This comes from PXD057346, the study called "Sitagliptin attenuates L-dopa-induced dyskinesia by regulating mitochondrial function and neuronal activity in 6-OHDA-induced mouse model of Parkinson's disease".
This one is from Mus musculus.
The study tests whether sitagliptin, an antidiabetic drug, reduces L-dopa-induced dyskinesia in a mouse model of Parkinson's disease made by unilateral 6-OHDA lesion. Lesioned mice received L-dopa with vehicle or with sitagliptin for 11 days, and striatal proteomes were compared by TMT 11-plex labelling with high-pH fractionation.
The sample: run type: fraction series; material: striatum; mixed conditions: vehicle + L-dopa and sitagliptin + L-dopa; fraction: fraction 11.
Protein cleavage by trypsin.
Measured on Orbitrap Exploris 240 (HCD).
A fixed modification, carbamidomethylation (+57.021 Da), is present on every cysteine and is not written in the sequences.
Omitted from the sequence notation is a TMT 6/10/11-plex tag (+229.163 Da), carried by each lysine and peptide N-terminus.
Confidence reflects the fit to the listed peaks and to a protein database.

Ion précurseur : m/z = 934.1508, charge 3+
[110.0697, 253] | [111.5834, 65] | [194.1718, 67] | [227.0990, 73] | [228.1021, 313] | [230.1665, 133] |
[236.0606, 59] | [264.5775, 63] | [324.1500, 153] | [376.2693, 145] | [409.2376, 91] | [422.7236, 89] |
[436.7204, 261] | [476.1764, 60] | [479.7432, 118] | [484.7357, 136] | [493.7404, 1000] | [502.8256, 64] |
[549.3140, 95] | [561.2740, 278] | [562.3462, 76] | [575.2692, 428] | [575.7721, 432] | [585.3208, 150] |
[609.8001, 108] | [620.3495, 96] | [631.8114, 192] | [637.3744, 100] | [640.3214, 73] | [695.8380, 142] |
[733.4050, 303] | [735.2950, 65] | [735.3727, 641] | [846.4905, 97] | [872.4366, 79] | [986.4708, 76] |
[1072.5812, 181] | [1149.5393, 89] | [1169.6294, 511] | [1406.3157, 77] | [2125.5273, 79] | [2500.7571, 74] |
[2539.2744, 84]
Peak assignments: y1 (376.27), y2 (562.35), y4 (733.41), y5 (846.49), y7 (1072.58), y8 (1169.63), y8^2 (585.32), b3 (549.31), b4 (620.35), b5 (735.37), b6 (872.44), b6^2 (436.72), b7 (986.47), b7^2 (493.74), b8 (1149.54), b8^2 (575.27), b9^2 (631.81), b10^2 (695.84), b7-H2O^2 (484.74), int(PE) (227.10), int(PPE) (324.15), imm. H (110.07), tag ion (230.17), b8^2+i (575.77)
Candidate sequences:
1. TFAADHNYLQQLPPEIGNWK (confident, 99%)
Modified residues: only the fixed ones
Molecular formula: C124[13C]8H196N30[15N]2O35
Precursor neutral mass: 2799.431 Da